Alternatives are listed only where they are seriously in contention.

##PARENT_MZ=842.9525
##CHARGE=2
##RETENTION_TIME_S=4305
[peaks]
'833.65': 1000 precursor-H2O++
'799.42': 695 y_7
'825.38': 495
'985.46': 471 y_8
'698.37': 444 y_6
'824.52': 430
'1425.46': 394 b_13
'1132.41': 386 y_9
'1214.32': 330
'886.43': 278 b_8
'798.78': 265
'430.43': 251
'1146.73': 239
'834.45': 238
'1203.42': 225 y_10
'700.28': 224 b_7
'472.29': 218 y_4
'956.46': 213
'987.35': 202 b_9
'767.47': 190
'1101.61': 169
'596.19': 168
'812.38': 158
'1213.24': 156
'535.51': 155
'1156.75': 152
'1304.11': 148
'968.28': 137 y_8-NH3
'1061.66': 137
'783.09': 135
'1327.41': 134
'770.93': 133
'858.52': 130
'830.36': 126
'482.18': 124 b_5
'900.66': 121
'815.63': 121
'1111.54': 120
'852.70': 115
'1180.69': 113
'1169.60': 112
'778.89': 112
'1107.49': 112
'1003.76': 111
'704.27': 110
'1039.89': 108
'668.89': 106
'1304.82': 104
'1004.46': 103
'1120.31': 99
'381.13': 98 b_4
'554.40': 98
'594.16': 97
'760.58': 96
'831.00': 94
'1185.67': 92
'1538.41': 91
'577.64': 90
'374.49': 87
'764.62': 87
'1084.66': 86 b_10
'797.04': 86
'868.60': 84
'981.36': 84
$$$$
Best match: LPVATAFWTPEPDLK (firm, 99%)
PTMs: none | Formula: C81H121N17O22 | Precursor mass error: +1.9 ppm | Explained intensity: 41% | Backbone bonds with an ion: 9 of 14 | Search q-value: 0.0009 | Source protein: L-arabinose isomerase (araA, A0A1M5V5I3) | Protein positions: 423-437 | Precursor neutral mass: 1683.890 Da | Stretches of unproven order: L1-A4, P12-D13, L14-K15

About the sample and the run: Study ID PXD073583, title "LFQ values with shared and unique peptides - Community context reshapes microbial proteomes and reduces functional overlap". Experimental condition: medium: YCFA medium. Digested with trypsin. Peptide fragmentation: CID. Expect fragment mass errors of up to 0.5 m/z.